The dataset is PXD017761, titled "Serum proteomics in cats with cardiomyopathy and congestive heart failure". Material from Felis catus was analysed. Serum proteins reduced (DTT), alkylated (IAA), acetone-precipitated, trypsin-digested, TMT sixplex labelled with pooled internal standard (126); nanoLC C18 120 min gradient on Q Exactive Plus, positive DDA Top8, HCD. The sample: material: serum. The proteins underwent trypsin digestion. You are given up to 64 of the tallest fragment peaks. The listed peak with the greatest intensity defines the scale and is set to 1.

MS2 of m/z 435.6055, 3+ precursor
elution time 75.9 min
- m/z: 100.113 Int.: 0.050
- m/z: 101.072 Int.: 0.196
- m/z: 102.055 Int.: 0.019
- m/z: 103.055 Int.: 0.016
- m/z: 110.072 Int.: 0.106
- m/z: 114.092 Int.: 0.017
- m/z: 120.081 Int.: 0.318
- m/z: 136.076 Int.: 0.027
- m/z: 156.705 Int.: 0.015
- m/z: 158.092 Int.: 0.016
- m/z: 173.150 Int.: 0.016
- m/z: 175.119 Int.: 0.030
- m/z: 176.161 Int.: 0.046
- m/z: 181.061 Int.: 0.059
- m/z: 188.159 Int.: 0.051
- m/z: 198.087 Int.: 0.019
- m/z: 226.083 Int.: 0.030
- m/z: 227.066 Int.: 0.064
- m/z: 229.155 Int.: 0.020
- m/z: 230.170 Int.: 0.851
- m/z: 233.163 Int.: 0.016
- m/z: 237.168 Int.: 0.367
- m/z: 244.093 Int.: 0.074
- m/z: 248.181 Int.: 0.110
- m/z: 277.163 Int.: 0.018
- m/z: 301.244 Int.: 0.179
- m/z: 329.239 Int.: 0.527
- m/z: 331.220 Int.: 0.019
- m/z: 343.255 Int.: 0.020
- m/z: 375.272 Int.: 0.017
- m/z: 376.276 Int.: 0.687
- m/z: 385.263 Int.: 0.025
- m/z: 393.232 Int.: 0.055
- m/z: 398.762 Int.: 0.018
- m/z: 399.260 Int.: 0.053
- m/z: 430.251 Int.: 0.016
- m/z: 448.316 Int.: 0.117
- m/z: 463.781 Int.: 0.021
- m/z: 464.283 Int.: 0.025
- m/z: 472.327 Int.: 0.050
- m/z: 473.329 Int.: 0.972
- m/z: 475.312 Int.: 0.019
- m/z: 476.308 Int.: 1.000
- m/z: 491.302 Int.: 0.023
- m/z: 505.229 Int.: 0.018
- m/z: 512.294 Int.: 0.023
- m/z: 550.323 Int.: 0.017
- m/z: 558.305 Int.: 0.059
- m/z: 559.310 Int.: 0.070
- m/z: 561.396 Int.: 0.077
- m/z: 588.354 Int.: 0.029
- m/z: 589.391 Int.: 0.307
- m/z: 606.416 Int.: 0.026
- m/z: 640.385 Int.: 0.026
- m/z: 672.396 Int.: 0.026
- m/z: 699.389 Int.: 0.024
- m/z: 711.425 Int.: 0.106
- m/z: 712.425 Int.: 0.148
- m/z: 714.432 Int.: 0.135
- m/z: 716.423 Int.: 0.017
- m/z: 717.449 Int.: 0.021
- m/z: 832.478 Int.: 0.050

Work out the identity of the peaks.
{"y1": 376.276, "y2": 473.329, "y2^2": 237.168, "y3": 588.354, "b1": 329.239, "b2": 476.308, "b3": 589.391, "b4": 717.449, "b5": 832.478, "y4-17": 699.389, "a1": 301.244, "a2": 448.316, "a3": 561.396, "internal QD": 244.093, "imm(Q)": 101.072, "imm(F)": 120.081, "cleaved tag": 230.170}

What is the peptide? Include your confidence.
[TMT6plex]-VFIQDPK[TMT6plex], high, 99%